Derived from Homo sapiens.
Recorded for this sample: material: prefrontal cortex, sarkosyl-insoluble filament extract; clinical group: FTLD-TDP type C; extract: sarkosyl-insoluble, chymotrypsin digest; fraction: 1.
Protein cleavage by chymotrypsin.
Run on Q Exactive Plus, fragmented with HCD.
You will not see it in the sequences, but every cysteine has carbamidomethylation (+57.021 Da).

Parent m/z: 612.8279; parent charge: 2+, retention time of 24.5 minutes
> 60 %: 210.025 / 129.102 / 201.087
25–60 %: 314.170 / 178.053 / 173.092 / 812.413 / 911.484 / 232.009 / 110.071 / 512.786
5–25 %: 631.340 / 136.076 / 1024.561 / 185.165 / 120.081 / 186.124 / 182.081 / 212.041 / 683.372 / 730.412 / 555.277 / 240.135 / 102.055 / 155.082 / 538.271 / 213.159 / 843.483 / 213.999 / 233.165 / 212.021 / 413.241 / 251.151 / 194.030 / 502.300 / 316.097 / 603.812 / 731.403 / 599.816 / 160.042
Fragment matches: y1 +Y (182.081), y5 (555.277), y6 +K (683.372), y7 +E (812.413), y8 +V (911.484), y9 +L (1024.561), y9 2+ (512.786), b2 +AE (201.087), b3 +L (314.170), b4 +V (413.241), a2 (173.092), internal-LV-CO (185.165), internal-GK (186.124), internal-LV (213.159), E immonium (102.055), Y immonium (136.076)
Interpretation: AELVEKSTGKY - very high
Protein's organism: Homo sapiens
Precursor neutral mass: 1223.641 Da
Order not shown by the fragments: A1-E2, S7-K10